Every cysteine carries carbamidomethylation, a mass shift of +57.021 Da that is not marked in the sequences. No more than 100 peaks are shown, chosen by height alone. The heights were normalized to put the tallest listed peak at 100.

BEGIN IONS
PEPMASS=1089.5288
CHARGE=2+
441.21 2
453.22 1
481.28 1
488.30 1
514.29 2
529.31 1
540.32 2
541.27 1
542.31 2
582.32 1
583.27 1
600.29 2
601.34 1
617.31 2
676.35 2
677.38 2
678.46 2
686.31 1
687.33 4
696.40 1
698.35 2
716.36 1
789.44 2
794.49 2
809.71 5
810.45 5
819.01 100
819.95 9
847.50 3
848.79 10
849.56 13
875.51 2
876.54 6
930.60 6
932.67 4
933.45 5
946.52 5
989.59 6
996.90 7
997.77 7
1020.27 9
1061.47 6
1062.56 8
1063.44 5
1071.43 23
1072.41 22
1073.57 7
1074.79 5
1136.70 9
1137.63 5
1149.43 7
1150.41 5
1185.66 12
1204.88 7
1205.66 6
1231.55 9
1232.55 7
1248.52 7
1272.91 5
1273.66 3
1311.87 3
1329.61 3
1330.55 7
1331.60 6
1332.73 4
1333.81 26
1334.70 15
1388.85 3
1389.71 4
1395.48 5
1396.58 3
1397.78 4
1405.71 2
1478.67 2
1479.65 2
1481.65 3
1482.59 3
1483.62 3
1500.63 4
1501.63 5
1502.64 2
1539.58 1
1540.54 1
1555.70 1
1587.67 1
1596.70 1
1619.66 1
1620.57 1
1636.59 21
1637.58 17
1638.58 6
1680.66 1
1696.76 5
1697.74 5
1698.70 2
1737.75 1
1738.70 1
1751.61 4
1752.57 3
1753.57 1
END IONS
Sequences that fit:
  SLLLDPGSFVESDMFVEHR [confident]
Molecular formula: C97H148N24O31S
Monoisotopic mass: 2177.0463 Da
Precursor mass error: -1.5 ppm
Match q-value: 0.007
Protein: Propionyl-CoA carboxylase beta chain, mitochondrial (PCCB, P05166)
Neutral mass: 2177.043 Da
Residues the ladder does not order: S1-L4, P6-G7, D13-M14, E17-R19
Marked peaks:
y14++: 819.01
y14: 1636.59
y14 13C: 1637.58
y8: 1020.27
y10-NH3: 1231.55
y9: 1149.43
y10: 1248.52
y10-NH3 13C: 1232.55
y9 13C: 1150.41
y11: 1395.48
y7: 933.45
y15: 1751.61
y5: 687.33
y12: 1482.59
y11 13C: 1396.58
y15 13C: 1752.57
y12 13C: 1483.62
b5: 542.31
y3: 441.21
y11++: 698.35
y4: 540.32
y4 13C: 541.27

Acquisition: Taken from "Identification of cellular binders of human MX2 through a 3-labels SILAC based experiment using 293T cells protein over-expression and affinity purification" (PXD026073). The sample was obtained from Homo sapiens. The study searches for cellular proteins that bind the interferon-induced antiviral protein MX2 in human 293T cells. Tagged MX2, MX1, the MX2 R11-13A mutant, GFP or GFP fused to the MX2 amino-terminal domain, or empty vector were over-expressed in cells labelled by 3-plex SILAC, affinity purified, pooled and compared by binding protein ratios. Sample conditions: strain: 293T; material: cell lysate; extract: streptavidin affinity purification. The peptides result from digestion with trypsin. Instrument: LTQ Orbitrap Velos. Low-resolution MS/MS; allow 0.5 m/z on fragment masses.